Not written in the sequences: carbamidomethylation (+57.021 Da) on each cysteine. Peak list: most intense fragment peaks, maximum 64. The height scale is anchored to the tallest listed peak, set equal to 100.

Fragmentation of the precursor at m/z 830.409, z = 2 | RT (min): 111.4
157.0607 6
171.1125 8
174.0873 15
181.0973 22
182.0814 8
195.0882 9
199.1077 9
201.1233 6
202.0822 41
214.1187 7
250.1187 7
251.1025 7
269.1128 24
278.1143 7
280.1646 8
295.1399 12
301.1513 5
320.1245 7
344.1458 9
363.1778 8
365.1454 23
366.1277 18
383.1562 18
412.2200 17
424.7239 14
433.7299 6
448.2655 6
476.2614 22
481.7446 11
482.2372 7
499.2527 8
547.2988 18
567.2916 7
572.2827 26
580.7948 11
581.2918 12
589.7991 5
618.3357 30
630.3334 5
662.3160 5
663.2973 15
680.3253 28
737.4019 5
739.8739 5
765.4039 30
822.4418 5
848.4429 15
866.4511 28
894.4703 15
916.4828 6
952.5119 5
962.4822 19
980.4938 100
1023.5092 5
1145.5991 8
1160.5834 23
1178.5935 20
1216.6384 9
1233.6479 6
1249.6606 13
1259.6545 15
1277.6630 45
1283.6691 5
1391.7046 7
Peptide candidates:
* HGPAIAAFTNPTVNSY (secure, 99%)
Mods: none; Elemental formula: C75H110N20O23; Theoretical neutral mass: 1658.8053 Da; Bonds covered: 12 of 15; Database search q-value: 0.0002; Source protein: Glutamine synthetase (glnA, O66514); Residues: 304-319; Taxon: Aquifex aeolicus; Neutral mass: 1658.803 Da; Order not fixed by the main ion series: H1-G2, P3-A4, P11-T12
Fragment annotation:
171.1125: PT-CO internal
174.0873: NS-CO internal
181.0973: PT-H2O internal
182.0814: y(1)
195.0882: b(2)
199.1077: PT internal
201.1233: TV internal
202.0822: NS internal
214.1187: VN internal
251.1025: y(2)-H2O
269.1128: y(2)
301.1513: VNS internal
363.1778: b(4)
365.1454: y(3)-H2O
366.1277: y(3)-NH3
383.1562: y(3)
412.2200: NPTV internal
424.7239: b(9)-H2O++
433.7299: b(9)++
448.2655: a(5)
476.2614: b(5)
481.7446: b(10)-H2O++
482.2372: b(10)-NH3++
499.2527: PTVNS internal
547.2988: b(6)
580.7948: b(12)-H2O++
581.2918: b(12)-NH3++
589.7991: b(12)++
618.3357: b(7)
630.3334: b(13)-H2O++
662.3160: y(6)-H2O
663.2973: y(6)-NH3
680.3253: y(6)
739.8739: b(15)++
765.4039: b(8)
848.4429: b(9)-H2O
866.4511: b(9)
962.4822: b(10)-H2O
980.4938: b(10)
1160.5834: b(12)-H2O
1178.5935: b(12)
1249.6606: a(13)
1259.6545: b(13)-H2O
1277.6630: b(13)
1391.7046: b(14)

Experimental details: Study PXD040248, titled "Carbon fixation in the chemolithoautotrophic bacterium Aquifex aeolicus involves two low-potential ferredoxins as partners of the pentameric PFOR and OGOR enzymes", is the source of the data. Sample source (organism): Aquifex aeolicus. Sample details: strain: VF5; material: cells; medium: SME mineral medium with thiosulfate under H2/CO2; time: late exponential phase; extract: total protein extract (5% SDS), S-Trap digestion. The digesting enzyme was trypsin. Recorded with HCD fragmentation (instrument: Q Exactive).